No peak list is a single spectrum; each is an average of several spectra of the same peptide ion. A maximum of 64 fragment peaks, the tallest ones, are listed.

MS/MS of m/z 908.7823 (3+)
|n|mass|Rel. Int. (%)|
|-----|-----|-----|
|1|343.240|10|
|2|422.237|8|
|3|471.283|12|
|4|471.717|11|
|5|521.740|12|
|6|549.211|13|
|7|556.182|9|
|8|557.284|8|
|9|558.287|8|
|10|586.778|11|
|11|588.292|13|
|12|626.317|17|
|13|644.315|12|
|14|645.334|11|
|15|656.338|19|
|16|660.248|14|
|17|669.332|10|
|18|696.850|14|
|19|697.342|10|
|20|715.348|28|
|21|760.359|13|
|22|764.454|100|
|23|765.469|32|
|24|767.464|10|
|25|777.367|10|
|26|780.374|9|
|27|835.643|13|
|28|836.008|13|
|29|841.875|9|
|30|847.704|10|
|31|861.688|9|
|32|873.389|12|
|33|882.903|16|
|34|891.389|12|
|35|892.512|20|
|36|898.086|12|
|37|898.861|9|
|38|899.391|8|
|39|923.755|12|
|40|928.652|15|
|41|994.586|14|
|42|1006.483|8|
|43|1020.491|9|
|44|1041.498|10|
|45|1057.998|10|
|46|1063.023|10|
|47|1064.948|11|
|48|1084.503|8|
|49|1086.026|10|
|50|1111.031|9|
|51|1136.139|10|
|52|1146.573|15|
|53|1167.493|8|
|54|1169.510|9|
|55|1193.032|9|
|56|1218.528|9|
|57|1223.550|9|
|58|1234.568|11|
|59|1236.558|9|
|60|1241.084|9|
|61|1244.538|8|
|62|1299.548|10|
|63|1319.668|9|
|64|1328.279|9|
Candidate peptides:
#1 QISDLSAN[Deamidated]GTAIESNDNTQPPVQVPK | 55%
#2 QISDLSANGTAIESN[Deamidated]DNTQPPVQVPK | 20%
#3 QISDLSANGTAIESNDN[Deamidated]TQPPVQVPK | 15%
The doubt is over which residue is modified.
Annotated peaks for the leading candidate:
int. QPPV 422.237
y4 471.283
b5 557.284
b6 644.315
b7-H2O 697.342
b7 715.348
y7 764.454
y7 iso1 765.469
y8 892.512
y21++ 1084.503

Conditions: Sampled organism(s): Zea mays. MS/MS fragmentation: CID.